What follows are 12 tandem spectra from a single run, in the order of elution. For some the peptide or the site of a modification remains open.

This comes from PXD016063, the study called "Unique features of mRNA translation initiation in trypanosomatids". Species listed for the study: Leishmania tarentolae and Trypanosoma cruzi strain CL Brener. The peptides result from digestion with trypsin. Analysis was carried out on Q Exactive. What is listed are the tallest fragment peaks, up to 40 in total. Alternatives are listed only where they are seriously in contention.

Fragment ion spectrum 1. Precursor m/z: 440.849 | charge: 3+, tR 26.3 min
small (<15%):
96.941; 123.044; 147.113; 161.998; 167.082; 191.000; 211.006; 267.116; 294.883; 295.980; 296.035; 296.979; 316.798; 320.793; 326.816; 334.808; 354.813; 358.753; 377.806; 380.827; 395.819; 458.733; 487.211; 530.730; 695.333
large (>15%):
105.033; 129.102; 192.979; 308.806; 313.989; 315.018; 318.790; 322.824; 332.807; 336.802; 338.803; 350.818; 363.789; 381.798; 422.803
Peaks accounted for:
487.21  y(8)++
530.73  y(9)++ +S
Assignment: EMSGC[+57.0215]EEHVSR
ID confidence: about even, 60%
Close rivals: none
Measured neutral mass: 1319.525 Da

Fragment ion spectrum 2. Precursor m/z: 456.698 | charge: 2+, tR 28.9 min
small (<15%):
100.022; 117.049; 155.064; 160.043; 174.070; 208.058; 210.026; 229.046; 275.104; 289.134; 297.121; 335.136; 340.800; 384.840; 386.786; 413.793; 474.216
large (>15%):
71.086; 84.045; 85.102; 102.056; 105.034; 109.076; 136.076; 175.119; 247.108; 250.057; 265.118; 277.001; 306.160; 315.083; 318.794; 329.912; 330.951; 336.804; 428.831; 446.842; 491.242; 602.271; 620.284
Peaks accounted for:
175.12  y(1) +R
306.16  y(2) +M
491.24  y(4) +GQ
620.28  y(5) +E
289.13  y(2)-NH3
474.22  y(4)-NH3
602.27  y(5)-H2O
275.10  b(2)-H2O
102.06  a(1)
265.12  a(2)
84.05  E-H2O immonium
136.08  Y immonium
Assignment: EYEGQMR
ID confidence: highly likely, 85%
Close rivals: none
PTMs: none | Chemical formula: C37H57N11O14S | Measured neutral mass: 911.381 Da

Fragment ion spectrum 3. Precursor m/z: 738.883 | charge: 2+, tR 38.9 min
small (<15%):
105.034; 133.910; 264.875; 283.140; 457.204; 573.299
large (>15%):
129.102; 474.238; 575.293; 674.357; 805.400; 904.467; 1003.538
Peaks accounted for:
575.29  y(6)
674.36  y(7) +V
805.40  y(8) +M
904.47  y(9) +V
474.24  b(5)
573.30  b(6) +V
1003.54  b(10)
457.20  b(5)-NH3
Assignment: SSNGKVVMVTGGANR
ID confidence: highly likely, 90%
Close rivals: none
PTMs: none | Chemical formula: C59H105N21O21S | Measured neutral mass: 1475.751 Da

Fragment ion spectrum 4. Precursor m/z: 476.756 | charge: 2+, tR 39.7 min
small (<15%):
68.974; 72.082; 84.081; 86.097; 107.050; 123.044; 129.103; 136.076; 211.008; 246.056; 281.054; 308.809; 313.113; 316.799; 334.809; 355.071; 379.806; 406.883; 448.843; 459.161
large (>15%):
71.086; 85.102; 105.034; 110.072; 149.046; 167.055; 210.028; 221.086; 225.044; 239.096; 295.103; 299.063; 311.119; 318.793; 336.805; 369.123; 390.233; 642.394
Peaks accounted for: -
Assignment: none found
Measured neutral mass: 951.497 Da

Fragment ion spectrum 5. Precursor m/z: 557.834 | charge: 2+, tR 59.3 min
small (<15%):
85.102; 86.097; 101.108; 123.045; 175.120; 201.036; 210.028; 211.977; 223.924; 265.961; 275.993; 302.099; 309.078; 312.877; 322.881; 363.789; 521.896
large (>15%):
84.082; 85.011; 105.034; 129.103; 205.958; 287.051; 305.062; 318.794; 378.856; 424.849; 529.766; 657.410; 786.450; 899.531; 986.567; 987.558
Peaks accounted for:
175.12  y(1) +R
657.41  y(6)
786.45  y(7) +E
899.53  y(8) +L
986.57  y(9) +S
101.11  a(1)
84.08  K-NH3 immonium
86.10  L/I immonium
Assignment: KSLEVNGLVR
ID confidence: highly likely, 95%
Close rivals: none
PTMs: none | Chemical formula: C48H87N15O15 | Measured neutral mass: 1113.653 Da

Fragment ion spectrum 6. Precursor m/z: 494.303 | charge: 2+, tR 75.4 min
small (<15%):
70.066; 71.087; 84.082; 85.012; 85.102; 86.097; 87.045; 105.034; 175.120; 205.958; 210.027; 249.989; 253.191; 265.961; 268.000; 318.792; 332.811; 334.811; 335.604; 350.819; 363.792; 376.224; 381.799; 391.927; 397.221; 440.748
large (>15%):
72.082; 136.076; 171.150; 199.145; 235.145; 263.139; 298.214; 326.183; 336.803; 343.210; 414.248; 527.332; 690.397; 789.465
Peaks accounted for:
175.12  y(1) +R
343.21  y(3) +PA
414.25  y(4) +A
527.33  y(5) +L
690.40  y(6) +Y
789.47  y(7) +V
199.15  b(2) +VV
298.21  b(3) +V
326.18  y(3)-NH3
397.22  y(4)-NH3
171.15  a(2)
235.15  VY-CO internal
263.14  VY internal
376.22  VYL internal
70.07  P immonium
72.08  V immonium
86.10  L/I immonium
136.08  Y immonium
Assignment: VVVYLAPAR
ID confidence: almost certain, 99%
Close rivals: none
PTMs: none | Chemical formula: C47H78N12O11 | Measured neutral mass: 986.591 Da

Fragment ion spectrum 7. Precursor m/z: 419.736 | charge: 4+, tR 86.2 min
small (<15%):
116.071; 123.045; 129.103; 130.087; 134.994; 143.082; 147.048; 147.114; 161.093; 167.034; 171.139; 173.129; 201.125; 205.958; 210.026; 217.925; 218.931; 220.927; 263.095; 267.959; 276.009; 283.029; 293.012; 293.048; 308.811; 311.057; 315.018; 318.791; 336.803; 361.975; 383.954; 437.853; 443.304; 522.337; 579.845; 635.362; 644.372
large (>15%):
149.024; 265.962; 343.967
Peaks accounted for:
147.11  y(1) +K
443.30  y(7)++
522.34  y(9)++ +GT
579.85  y(10)++ +D
644.37  y(11)++ +E
129.10  y(1)-H2O
130.09  y(1)-NH3
635.36  y(11)-H2O++
161.09  a(2)
Assignment: STTVEDGTLRDILKK
ID confidence: highly likely, 90%
Close rivals: none
PTMs: none | Chemical formula: C71H126N20O26 | Measured neutral mass: 1674.915 Da

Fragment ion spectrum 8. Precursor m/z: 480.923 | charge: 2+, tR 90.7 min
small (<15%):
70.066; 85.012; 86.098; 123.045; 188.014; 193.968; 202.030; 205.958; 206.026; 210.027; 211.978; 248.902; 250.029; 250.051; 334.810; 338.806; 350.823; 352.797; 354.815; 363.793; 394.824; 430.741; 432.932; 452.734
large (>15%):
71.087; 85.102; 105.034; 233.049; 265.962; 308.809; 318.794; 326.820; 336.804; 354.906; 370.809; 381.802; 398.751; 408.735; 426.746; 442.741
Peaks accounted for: -
Assignment: unknown
Measured neutral mass: 959.831 Da

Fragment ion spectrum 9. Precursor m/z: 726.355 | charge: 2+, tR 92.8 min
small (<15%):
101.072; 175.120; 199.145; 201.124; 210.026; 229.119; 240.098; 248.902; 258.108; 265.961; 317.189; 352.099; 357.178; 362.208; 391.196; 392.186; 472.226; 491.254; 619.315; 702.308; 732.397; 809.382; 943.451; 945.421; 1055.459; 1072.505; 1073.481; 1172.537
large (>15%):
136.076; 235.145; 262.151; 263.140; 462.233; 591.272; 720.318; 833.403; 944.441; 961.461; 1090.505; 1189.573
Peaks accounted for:
175.12  y(1) +R
262.15  y(2) +S
391.20  y(3) +E
462.23  y(4) +A
591.27  y(5) +E
720.32  y(6) +E
833.40  y(7) +L
961.46  y(8) +Q
1090.51  y(9) +E
1189.57  y(10) +V
263.14  b(2) +YV
362.21  b(3) +V
491.25  b(4) +E
619.32  b(5) +Q
732.40  b(6) +L
702.31  y(6)-H2O
943.45  y(8)-H2O
944.44  y(8)-NH3
472.23  y(8)-H2O++
1073.48  y(9)-NH3
235.15  a(2)
199.15  VV internal
201.12  VE-CO internal
229.12  VE internal
240.10  EQ-H2O internal
258.11  EQ internal
357.18  VEQ internal
101.07  Q immonium
136.08  Y immonium
Assignment: YVVEQLEEAESR
ID confidence: almost certain, 99%
Close rivals: none
PTMs: none | Chemical formula: C62H98N16O24 | Measured neutral mass: 1450.695 Da

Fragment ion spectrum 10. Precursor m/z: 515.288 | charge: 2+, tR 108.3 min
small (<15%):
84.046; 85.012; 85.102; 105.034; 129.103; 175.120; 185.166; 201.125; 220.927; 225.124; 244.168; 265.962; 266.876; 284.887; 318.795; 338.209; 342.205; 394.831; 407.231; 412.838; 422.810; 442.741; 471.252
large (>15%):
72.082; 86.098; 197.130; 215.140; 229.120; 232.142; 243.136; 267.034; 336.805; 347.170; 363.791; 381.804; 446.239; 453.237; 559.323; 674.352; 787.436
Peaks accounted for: -
Assignment: no reliable match
Measured neutral mass: 1028.561 Da
Seems to contain ions of: ELLDIVDGR (2+, m/z 515.28): y(1) 175.12, y(2) 232.14, b(2) 243.14, y(3) 347.17, y(4) 446.24, y(5) 559.32, y(6) 674.35, y(7) 787.44

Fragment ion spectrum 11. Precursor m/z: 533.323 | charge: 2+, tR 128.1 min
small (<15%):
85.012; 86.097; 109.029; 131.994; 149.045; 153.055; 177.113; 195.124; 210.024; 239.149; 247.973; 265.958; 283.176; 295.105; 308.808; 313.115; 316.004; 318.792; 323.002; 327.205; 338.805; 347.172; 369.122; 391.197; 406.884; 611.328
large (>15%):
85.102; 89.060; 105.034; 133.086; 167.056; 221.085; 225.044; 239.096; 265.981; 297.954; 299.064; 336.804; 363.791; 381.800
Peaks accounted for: -
Assignment: none found
Measured neutral mass: 1064.631 Da

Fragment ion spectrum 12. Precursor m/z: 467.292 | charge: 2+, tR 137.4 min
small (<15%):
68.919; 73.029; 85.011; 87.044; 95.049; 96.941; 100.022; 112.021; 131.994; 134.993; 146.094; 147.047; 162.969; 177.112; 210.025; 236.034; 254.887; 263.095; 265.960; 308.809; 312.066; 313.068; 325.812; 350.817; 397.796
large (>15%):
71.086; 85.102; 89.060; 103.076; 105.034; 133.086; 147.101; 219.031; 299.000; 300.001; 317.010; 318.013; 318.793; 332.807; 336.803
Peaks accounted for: -
Assignment: unknown
Measured neutral mass: 932.569 Da